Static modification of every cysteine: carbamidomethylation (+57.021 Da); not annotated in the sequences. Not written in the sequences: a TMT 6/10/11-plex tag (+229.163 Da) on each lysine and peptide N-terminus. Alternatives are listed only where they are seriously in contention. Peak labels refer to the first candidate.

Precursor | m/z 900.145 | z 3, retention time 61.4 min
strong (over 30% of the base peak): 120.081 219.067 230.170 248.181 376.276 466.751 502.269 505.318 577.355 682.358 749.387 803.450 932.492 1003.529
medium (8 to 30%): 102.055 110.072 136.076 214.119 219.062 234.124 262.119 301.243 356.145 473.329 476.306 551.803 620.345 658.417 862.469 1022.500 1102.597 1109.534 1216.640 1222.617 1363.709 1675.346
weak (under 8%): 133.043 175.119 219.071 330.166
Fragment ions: [(230.170, "tag ion"), (1003.529, "b7"), (120.081, "imm F"), (376.276, "y1"), (577.355, "b3"), (932.492, "b6"), (505.318, "y2"), (803.450, "b5"), (749.387, "y4"), (1109.534, "y7"), (620.345, "y3"), (1222.617, "y8"), (234.124, "internal NF-CO"), (356.145, "internal PEE"), (1102.597, "b8"), (1216.640, "b9"), (1363.709, "b10"), (214.119, "internal VN"), (262.119, "internal NF"), (862.469, "y5"), (102.055, "imm E"), (1022.500, "y6"), (476.306, "b2"), (301.243, "a1"), (133.043, "imm C(cam)")]
Sequences that fit:
* VFTPEEAVNFILSCLEDEK | secure
Elemental formula: C116[13C]8H194N24[15N]2O38S; Intensity explained: 65%; Cleavages seen: 16 of 18; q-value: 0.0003; Species: Homo sapiens; Observed mass: 2697.413 Da

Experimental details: Sample organism: Homo sapiens. Proteolysis: trypsin. Fragmentation technique: HCD.